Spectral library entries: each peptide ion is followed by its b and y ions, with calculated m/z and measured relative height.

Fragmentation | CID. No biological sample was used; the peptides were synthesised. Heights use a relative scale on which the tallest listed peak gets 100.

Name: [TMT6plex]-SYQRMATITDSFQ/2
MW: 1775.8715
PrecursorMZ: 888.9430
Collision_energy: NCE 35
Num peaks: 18
294.145 1 y2
534.279 3 b7++
590.821 4 b8++
597.251 1 y5
641.345 5 b9++
698.858 100 b10++
742.374 21 b11++
764.425 2 b4
815.908 18 b12++
966.503 4 b6
1067.551 2 b7
1169.562 1 y10
1180.635 6 b8
1281.682 2 b9
1396.709 3 b10
1460.684 1 y12
1483.741 2 b11
1630.810 2 b12

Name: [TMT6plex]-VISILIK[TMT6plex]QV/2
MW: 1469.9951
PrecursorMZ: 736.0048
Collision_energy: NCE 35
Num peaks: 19
329.239 29 b1
415.289 5 y5++
442.323 26 b2
471.831 3 y6++
515.347 2 y7++
529.355 18 b3
571.889 6 y8++
603.403 41 y3
613.436 80 b7++
642.439 25 b4
677.465 100 b8++
716.487 31 y4
755.523 29 b5
829.571 30 y5
868.607 20 b6
942.655 15 y6
1029.687 45 y7
1142.771 46 y8
1225.865 1 b7

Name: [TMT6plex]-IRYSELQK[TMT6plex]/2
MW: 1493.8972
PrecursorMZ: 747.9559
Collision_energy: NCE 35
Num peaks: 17
343.254 12 b1
375.229 5 b4++
376.276 60 y1
496.292 4 b6++
499.355 24 b2
504.334 28 y2
560.322 17 b7++
576.832 13 y7++
617.418 100 y3
662.419 19 b3
749.451 1 b4
833.493 22 y5
878.493 72 b5
991.577 17 b6
996.556 54 y6
1119.636 47 b7
1152.657 9 y7

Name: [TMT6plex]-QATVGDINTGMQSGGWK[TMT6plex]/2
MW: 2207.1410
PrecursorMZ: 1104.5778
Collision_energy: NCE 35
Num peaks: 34
358.229 14 b1
376.276 11 y1
429.266 13 b2
530.314 19 b3
562.355 6 y2
619.377 8 y3
629.382 21 b4
676.398 15 y4
686.403 8 b5
704.366 2 y11++
763.430 23 y5
801.430 100 b6
891.489 13 y6
914.514 20 b7
925.967 2 y16++
1022.529 9 y7
1028.557 18 b8
1079.551 23 y8
1129.605 7 b9
1180.598 18 y9
1186.627 5 b10
1294.641 28 y10
1317.667 11 b11
1407.725 65 y11
1445.726 11 b12
1522.752 6 y12
1532.758 6 b13
1579.774 34 y13
1589.779 3 b14
1646.801 2 b15
1678.842 9 y14
1779.890 7 y15
1832.880 8 b16
1850.927 10 y16

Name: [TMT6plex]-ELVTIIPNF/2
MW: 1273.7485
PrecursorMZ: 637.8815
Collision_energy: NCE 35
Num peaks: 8
280.129 2 y2
359.213 2 b1
377.182 71 y3
472.297 2 b2
490.266 9 y4
571.365 1 b3
785.497 10 b5
898.581 100 b6

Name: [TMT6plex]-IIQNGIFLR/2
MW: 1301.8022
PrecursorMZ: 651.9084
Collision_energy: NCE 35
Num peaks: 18
288.203 3 y2
343.254 46 b1
360.214 1 y6++
424.243 1 y7++
435.271 13 y3
456.338 28 b2
480.785 3 y8++
548.355 6 y4
584.397 23 b3
605.377 20 y5
698.440 15 b4
719.420 22 y6
755.461 44 b5
847.478 40 y7
868.545 60 b6
960.562 100 y8
1015.614 43 b7
1128.698 32 b8

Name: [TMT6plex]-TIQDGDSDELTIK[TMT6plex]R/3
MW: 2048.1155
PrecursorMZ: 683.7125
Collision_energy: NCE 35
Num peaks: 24
331.218 7 b1
373.758 3 y4++
430.300 24 y5++
444.302 8 b2
494.821 91 y6++
532.377 3 y2
552.335 3 y7++
572.361 11 b3
595.851 100 y8++
645.461 5 y3
653.364 6 y9++
687.387 11 b4
739.388 9 y11++
744.409 3 b5
746.509 5 y4
803.418 4 y12++
859.436 66 b6
938.009 21 b13++
946.468 38 b7
988.635 3 y6
1061.495 31 b8
1190.694 12 y8
1303.621 2 b10
1362.743 1 y10

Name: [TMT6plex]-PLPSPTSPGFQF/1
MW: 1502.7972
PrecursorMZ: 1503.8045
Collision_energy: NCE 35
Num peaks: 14
440.307 14 b2
595.287 29 y5
624.392 42 b4
682.320 6 y6
822.492 31 b6
880.420 36 y8
909.524 86 b7
967.452 3 y9
1006.577 1 b8
1063.599 18 b9
1064.505 75 y10
1177.589 5 y11
1210.667 49 b10
1338.725 100 b11

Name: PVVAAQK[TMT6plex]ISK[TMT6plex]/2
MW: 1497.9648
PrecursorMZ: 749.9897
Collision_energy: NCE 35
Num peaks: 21
296.197 8 b3
367.234 4 b4
376.276 75 y1
438.271 3 b5
463.308 61 y2
531.358 23 y5++
562.355 7 b9++
566.330 4 b6
566.876 47 y6++
576.392 43 y3
602.395 71 y7++
651.929 100 y8++
701.463 18 y9++
923.588 41 b7
933.650 34 y4
1036.672 53 b8
1061.708 19 y5
1123.704 17 b9
1132.745 25 y6
1203.782 13 y7
1302.851 4 y8

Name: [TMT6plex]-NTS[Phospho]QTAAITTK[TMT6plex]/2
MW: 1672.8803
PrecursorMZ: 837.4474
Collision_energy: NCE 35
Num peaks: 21
344.213 13 b1
376.276 68 y1
417.268 6 y6++
445.261 28 b2
477.323 43 y2
578.371 100 y3
612.259 7 b3
615.321 1 y9++
665.844 7 y10++
691.455 43 y4
740.318 10 b4
762.492 84 y5
841.365 2 b5
912.403 10 b6
934.577 33 y7
983.440 23 b7
1062.636 62 y8
1096.524 53 b8
1229.634 8 y9
1298.619 10 b10
1330.682 9 y10

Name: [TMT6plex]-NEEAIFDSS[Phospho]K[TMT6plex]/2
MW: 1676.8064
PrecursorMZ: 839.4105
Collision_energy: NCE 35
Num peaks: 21
344.213 3 b1
376.276 22 y1
446.704 1 y5++
473.256 14 b2
543.274 3 y2
602.298 19 b3
603.286 4 y8++
630.306 25 y3
667.808 2 y9++
673.335 15 b4
745.333 86 y4
786.419 33 b5
892.401 10 y5
933.488 16 b6
1005.486 7 y6
1048.515 100 b7
1076.523 10 y7
1135.547 6 b8
1205.565 12 y8
1302.545 2 b9
1334.608 2 y9

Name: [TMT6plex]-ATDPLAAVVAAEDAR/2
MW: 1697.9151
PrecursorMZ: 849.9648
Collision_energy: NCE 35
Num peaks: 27
246.156 4 y2
301.207 4 b1
361.183 2 y3
402.255 4 b2
517.282 74 b3
561.263 1 y5
614.335 1 b4
632.300 3 y6
699.865 2 y14++
727.419 4 b5
731.368 4 y7
798.456 6 b6
830.437 3 y8
869.493 6 b7
901.474 5 y9
968.561 8 b8
972.511 5 y10
1067.630 6 b9
1085.595 1 y11
1138.667 3 b10
1182.648 100 y12
1209.704 2 b11
1297.675 4 y13
1338.747 2 b12
1398.722 5 y14
1453.774 16 b13
1524.811 1 b14

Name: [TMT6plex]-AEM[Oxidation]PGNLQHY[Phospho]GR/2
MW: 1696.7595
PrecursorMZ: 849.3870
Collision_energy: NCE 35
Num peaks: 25
301.207 13 b1
430.250 67 b2
475.170 13 y3
512.722 2 y8++
561.248 3 y9++
577.285 48 b3
612.229 29 y4
634.766 1 y10++
674.338 2 b4
699.287 2 y11++
731.360 6 b5
733.820 6 b10++
740.288 5 y5
762.331 5 b11++
853.372 7 y6
958.487 14 b7
967.415 10 y7
1024.436 28 y8
1086.545 19 b8
1121.489 100 y9
1223.604 11 b9
1268.524 13 y10
1397.567 3 y11
1466.634 3 b10
1523.655 4 b11